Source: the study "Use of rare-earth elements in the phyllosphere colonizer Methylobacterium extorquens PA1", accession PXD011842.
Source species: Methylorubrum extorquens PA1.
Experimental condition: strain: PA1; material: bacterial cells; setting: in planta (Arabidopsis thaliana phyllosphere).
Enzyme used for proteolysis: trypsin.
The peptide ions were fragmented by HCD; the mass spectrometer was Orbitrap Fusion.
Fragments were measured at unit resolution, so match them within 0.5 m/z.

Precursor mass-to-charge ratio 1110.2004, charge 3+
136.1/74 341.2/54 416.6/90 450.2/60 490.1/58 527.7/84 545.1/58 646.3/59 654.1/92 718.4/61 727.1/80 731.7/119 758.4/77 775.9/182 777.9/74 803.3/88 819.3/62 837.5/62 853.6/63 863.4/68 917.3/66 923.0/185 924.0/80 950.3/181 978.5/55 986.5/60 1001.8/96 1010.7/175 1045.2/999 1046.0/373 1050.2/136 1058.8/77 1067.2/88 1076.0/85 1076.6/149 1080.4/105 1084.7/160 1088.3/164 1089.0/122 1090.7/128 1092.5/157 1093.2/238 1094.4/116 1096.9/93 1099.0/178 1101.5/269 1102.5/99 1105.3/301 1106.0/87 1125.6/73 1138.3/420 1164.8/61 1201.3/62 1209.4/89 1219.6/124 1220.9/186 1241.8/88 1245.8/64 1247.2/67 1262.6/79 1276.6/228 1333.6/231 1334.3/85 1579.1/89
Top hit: ATFTGWNLYADPFPAGALC(cam)DREGSQIPFAR
Probability correct: 90%
Modified residues: carbamidomethylation on C19
Precursor error: +0.7 ppm
Cleavages seen: 10 of 29
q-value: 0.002
Precursor neutral mass: 3327.579 Da
Stretches of unproven order: A1-T2, F3-W6, P12-F13, P14-L18, C19-I26, P27-R30
Peak annotations: y19^2 1045.2, y21^2 1138.3, y24^2 1333.6, y23^2 1276.6, y17^2 923.0, y22^2 1219.6, y28^2 1579.1, b20-H2O^2 1076.0, b9^2 527.7, immonium Y 136.1, b10 1125.6, a8 863.4, b23-H2O^2 1247.2, y12^2 718.4, y9-H2O 986.5, a5 450.2, b6-H2O 646.3, y4 490.1